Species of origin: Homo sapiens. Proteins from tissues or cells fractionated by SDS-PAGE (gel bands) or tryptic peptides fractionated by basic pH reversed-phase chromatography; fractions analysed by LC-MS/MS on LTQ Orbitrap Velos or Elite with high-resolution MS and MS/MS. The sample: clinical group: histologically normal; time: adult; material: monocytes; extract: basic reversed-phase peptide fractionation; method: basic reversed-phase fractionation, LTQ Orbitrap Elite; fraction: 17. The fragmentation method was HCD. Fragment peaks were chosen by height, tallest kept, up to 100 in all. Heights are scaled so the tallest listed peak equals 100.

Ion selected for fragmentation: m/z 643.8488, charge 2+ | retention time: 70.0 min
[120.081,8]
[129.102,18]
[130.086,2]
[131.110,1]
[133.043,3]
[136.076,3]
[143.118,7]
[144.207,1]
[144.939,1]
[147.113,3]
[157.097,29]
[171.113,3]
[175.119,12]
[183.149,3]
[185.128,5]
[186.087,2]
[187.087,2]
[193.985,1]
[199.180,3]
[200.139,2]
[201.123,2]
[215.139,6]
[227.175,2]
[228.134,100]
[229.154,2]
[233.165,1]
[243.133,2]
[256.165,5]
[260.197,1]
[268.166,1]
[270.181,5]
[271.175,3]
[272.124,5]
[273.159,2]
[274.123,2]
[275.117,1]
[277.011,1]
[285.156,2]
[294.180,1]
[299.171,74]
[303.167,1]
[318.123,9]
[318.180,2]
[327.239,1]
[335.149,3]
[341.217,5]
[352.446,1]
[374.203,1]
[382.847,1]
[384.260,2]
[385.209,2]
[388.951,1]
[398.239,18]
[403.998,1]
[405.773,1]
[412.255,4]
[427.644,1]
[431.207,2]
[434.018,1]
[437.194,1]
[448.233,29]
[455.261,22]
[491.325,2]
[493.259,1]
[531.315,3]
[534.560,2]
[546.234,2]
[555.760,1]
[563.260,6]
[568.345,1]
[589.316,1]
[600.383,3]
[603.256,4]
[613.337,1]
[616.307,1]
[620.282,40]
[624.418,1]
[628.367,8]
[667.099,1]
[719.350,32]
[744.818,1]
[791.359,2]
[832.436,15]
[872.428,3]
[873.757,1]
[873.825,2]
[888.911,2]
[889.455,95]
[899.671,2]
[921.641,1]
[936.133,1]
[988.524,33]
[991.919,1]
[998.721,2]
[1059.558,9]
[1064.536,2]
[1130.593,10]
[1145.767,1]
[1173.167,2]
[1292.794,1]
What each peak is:
ion	m/z
y1 +R	175.119
y2 +C(cam)	335.149
y3 +L	448.233
y4 +D	563.260
y5 +G	620.282
y6 +V	719.350
y7 +L	832.436
y8 +G	889.455
y9 +V	988.524
y10 +A	1059.558
y11 +A	1130.593
b1 +(carb)-L	157.097
b2 +A	228.134
b3 +A	299.171
b4 +V	398.239
b5 +G	455.261
b6 +L	568.345
y2-17	318.123
y3-17	431.207
y4-17	546.234
y5-17	603.256
y8-17	872.428
a1	129.102
a2	200.139
a3	271.175
AV-28 internal	143.118
AV internal	171.113
VGL internal	270.181
VGD internal	272.124
LC(cam) internal	274.123
AVGL internal	341.217
LVGD internal	385.209
immonium C(cam)	133.043
Hits:
#1 (carb)-LAAVGLVGDLC(cam)R, 99%
Intensity explained: 81%
Observed mass: 1285.683 Da
Order taken from the database: none